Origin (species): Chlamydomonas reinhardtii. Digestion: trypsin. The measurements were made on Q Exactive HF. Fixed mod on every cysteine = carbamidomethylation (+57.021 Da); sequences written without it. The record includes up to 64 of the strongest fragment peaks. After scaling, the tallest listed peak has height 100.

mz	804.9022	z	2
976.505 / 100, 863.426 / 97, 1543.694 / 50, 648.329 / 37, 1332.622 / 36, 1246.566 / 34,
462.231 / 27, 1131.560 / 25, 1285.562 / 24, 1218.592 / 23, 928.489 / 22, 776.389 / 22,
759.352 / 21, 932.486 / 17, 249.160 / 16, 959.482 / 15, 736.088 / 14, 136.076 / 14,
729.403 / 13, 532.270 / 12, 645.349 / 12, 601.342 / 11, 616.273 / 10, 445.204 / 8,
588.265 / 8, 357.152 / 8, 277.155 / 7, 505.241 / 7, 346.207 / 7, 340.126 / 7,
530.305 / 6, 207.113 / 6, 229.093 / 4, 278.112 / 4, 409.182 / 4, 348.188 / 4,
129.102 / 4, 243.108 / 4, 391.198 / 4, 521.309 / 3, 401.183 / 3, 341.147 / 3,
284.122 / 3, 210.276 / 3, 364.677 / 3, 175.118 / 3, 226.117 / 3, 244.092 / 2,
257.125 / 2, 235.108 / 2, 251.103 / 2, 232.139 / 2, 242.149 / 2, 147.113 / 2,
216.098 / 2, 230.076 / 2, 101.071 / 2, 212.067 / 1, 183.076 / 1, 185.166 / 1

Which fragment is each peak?
976.51	y(9)
863.43	y(8)
648.33	y(6)
462.23	y(4)
776.39	y(7)
249.16	a(2)
959.48	y(9)-NH3
136.08	immonium Y
616.27	b(5)-NH3
445.20	y(4)-NH3
357.15	int. NNQ
277.16	b(2)
505.24	b(4)
229.09	int. NN
278.11	int. YN
348.19	y(3)
129.10	y(1)-H2O
243.11	int. NQ
391.20	b(3)
242.15	int. QL
147.11	y(1)
216.10	int. SQ
101.07	immonium Q

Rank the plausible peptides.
{"LYNNQLSQSVNSNK": 0.99}

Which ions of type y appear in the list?
y1, y3, y4, y6, y7, y8 and y9.

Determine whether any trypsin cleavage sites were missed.
No missed sites.

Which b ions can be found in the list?
b2, b3 and b4.